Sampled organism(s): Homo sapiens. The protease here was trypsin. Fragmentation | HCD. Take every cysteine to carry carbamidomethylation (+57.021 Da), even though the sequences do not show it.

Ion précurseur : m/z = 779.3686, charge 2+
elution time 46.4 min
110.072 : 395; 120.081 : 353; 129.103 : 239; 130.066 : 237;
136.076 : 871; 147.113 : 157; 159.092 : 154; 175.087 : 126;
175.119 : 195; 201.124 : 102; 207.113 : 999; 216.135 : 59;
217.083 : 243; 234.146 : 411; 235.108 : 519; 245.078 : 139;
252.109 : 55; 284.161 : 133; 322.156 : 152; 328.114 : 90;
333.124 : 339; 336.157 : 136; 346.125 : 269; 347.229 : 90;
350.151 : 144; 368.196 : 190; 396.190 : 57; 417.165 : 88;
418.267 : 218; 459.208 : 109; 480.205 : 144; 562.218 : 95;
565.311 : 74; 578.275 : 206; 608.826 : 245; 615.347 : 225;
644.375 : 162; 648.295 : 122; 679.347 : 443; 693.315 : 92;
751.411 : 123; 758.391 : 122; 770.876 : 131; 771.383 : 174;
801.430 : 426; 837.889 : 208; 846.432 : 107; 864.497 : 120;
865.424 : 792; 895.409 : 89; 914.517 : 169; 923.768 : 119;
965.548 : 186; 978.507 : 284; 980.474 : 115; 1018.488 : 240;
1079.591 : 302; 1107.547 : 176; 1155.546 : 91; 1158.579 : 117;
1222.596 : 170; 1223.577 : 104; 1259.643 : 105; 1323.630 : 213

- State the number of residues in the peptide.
  A total of 13 residues.

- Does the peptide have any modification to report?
  Yes. Modification entry: oxidation on M9.

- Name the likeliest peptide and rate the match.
  #1 AYTDELWNM[Oxidation]ALSK (prob. 0.99)

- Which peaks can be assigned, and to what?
  207.113: a2, 136.076: imm. Y, 865.424: y7, 235.108: b2, 679.347: y6, 801.430: y7-CH4SO, 234.146: y2, 333.124: internal NM[Oxidation]A, 978.507: y8, 346.125: internal TDE, 217.083: internal TD, 129.103: y1-H2O, 615.347: y6-CH4SO, 418.267: y4, 1323.630: y11, 1107.547: y9, 1222.596: y10, 914.517: y8-CH4SO, 147.113: y1, 159.092: imm. W, 245.078: internal DE, 336.157: b3, 1158.579: y10-CH4SO, 459.208: internal TDEL, 201.124: internal LS, 562.218: b5-H2O, 693.315: b6, 328.114: internal TDE-H2O, 347.229: y3, 565.311: y5, 216.135: y2-H2O

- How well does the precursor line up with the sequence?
  Expected m/z 779.3663; deviation +2.9 ppm.

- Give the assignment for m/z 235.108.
  m/z 235.108 is labelled b2, which refers to the first 2 residues (AY), charge 1+.